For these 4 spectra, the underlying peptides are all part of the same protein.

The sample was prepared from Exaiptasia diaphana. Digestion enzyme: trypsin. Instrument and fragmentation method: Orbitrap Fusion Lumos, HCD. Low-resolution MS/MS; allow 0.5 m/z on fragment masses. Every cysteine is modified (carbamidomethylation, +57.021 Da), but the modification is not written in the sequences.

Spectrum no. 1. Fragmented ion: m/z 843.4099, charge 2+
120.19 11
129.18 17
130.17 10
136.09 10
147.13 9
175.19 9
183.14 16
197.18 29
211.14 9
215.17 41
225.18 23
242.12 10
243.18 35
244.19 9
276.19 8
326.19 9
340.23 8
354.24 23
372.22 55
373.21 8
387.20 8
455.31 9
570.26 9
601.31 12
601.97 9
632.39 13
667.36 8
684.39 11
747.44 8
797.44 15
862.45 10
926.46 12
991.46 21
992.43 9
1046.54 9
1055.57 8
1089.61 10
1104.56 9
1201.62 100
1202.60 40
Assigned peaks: 1201.62: y10; 372.22: b3; 215.17: a2; 1202.60: y10 isotope; 243.18: b2; 354.24: b3-H2O; 225.18: b2-H2O; 991.46: y8; 129.18: y1-H2O; 632.39: y5; 601.31: y10 2+; 862.45: y7; 1104.56: y9; 992.43: y8 isotope; 147.13: y1; 387.20: y3-H2O; 373.21: b3 isotope; 747.44: y6; 667.36: a6; 276.19: y2
Suggested sequence: EIEIPIEDDNIEEK [secure]

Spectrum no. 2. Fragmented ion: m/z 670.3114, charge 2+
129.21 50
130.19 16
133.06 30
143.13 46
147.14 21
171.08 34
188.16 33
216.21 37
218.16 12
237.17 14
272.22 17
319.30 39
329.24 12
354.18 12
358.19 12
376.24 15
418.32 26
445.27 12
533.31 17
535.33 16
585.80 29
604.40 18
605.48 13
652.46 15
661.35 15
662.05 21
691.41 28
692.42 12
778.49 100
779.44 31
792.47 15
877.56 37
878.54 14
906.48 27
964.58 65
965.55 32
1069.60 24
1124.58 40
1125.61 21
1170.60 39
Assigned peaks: 778.49: y8; 964.58: y10; 129.21: y1-H2O; 1124.58: y11; 319.30: y3; 216.21: b2; 877.56: y9; 188.16: a2; 965.55: y10 isotope; 779.44: y8 isotope; 691.41: y7; 418.32: y4; 147.14: y1; 1125.61: y11 isotope; 604.40: y6; 533.31: y5; 661.35: p-H2O 2+; 376.24: b3; 878.54: y9 isotope; 445.27: b4-H2O; 358.19: b3-H2O; 218.16: y2; 692.42: y7 isotope
Suggested sequence: NTCSVSSADVTAK [secure]

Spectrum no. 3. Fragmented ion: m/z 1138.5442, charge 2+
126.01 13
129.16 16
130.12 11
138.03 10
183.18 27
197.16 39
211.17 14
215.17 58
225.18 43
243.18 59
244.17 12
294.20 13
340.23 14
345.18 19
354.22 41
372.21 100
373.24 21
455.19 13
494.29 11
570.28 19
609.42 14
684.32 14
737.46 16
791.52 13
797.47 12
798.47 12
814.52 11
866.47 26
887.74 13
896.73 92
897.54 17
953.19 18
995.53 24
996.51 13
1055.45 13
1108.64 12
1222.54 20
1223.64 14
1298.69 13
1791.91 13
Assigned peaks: 372.21: b3; 896.73: y15 2+; 243.18: b2; 215.17: a2; 225.18: b2-H2O; 354.22: b3-H2O; 866.47: y7; 995.53: y8; 373.24: b3 isotope; 1222.54: y10; 953.19: y16 2+; 737.46: y6; 129.16: y1-H2O; 1223.64: y10 isotope; 609.42: y5; 996.51: y8 isotope; 294.20: y2; 1791.91: y15; 791.52: y13 2+; 1108.64: y9; 494.29: y4
Suggested sequence: EIEIPIEDDNIEEKDEAFK [secure]

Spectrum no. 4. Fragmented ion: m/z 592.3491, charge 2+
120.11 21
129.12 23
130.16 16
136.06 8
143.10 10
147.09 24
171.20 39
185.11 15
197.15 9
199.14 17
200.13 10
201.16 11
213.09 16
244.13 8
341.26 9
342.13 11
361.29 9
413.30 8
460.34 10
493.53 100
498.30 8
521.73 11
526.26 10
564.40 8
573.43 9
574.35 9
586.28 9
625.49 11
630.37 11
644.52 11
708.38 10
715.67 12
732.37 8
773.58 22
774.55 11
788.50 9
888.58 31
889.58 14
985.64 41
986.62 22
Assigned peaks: 493.53: y9 2+; 985.64: y9; 171.20: a2; 888.58: y8; 147.09: y1; 129.12: y1-H2O; 986.62: y9 isotope; 773.58: y7; 199.14: b2; 889.58: y8 isotope; 774.55: y7 isotope; 644.52: y6; 460.34: y4; 573.43: y5; 361.29: y3
Suggested sequence: VVPDEALVTIK [secure]

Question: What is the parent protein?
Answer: Calx-beta domain-containing protein (A0A913YH66).

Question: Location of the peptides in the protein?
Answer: NTCSVSSADVTAK (250-262), EIEIPIEDDNIEEK (285-298), EIEIPIEDDNIEEKDEAFK (285-303), VVPDEALVTIK (316-326).

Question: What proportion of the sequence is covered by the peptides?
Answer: 43 out of 1073 residues (4%).